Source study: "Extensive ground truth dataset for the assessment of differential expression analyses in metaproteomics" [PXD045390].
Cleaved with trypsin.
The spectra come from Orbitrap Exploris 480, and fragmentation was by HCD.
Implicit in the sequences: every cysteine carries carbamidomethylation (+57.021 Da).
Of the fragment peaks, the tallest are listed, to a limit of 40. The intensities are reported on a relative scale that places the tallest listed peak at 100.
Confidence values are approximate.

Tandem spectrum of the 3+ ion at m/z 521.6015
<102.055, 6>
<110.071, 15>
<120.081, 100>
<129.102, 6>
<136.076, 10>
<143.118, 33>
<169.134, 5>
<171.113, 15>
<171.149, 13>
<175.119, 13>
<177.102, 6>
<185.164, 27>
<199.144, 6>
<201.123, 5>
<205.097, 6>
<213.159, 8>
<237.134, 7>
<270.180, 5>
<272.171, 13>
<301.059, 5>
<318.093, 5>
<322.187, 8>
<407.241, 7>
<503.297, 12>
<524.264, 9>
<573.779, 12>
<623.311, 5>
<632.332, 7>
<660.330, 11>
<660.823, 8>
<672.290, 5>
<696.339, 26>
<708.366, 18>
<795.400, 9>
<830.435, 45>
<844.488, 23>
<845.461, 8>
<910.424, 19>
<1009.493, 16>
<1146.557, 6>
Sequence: FGLVHVDYETQVR
Est. probability: 99%
Next best: none close
Mods: none | Formula: C71H107N19O21 | Calculated monoisotopic mass: 1561.7889 Da | Matched intensity: 64% | Bonds covered: 10 of 12 | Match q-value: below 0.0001 | Observed mass: 1561.783 Da | Residues the ladder does not order: T10-V12
Matched peaks: 120.081: imm F | 143.118: int GL-CO | 185.164: int LV-CO | 910.424: y7 | 708.366: y12++ | 1009.493: y8 | 110.071: imm H | 171.113: int GL | 175.119: y1 | 573.779: y9++ | 503.297: y4 | 136.076: imm Y | 795.400: y6 | 213.159: int LV | 237.134: int VH | 632.332: y5 | 407.241: int GLVH | 205.097: b2 | 1146.557: y9 | 102.055: imm E | 177.102: a2 | 623.311: y10++ | 270.180: int GLV